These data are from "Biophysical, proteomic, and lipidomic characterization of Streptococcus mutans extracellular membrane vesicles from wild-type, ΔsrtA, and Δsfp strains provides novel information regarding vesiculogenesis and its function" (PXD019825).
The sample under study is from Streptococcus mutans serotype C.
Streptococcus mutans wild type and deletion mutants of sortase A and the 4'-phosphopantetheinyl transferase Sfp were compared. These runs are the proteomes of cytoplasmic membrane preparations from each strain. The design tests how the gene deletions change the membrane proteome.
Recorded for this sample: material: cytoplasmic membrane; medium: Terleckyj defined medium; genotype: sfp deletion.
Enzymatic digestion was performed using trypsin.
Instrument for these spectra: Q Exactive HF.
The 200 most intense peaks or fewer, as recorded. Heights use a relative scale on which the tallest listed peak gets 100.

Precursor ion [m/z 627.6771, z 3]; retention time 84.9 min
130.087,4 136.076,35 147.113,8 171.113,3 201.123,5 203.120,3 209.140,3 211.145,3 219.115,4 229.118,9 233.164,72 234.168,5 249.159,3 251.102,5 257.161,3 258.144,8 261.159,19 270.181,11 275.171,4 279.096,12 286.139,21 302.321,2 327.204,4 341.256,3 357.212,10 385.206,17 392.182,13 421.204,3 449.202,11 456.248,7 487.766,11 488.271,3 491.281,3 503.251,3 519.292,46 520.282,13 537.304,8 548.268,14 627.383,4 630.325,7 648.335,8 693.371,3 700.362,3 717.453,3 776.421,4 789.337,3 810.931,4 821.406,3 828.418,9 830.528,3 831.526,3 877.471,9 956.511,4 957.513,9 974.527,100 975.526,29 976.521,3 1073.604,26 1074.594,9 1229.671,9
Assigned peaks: y1 +K 147.113; y2 +Q 275.171; y4 +PF 519.292; y5 +E 648.335; y6 +K 776.421; y7 +T 877.471; y8 +P 974.527; y8++ 487.766; y9 +V 1073.604; y9++ 537.304; y11 +GV 1229.671; y14++ +YDL 810.931; b2 +FL 261.159; y1-NH3 130.087; y2-H2O 257.161; y2-NH3 258.144; y5-H2O 630.325; y8-H2O 956.511; y8-NH3 957.513; a2 233.164; internal-LG 171.113; internal-DL-CO 201.123; internal-DL 229.118; internal-YD-CO 251.102; internal-LGV 270.181; internal-YD 279.096; internal-DLG 286.139; internal-PTK 327.204; internal-DLGV 385.206; internal-LYD 392.182; internal-YDLG 449.202; internal-PTKEPF 700.362; imm(Y) 136.076; a2 iso1 234.168; y8++ iso1 488.271; y8 iso1 975.526; y8 iso2 976.521
ID: FLYDLGVVPTKEPFQK
Confidence in the match: firm, 99%
Formula: C91H137N19O24
Mass error: +0.6 ppm
Intensity explained: 83%
Cleavages seen: 10 of 15
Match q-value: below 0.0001
Organism: Streptococcus mutans
Residues whose order the peaks leave open: F1-L2, Y3-L5, G6-V7, P13-F14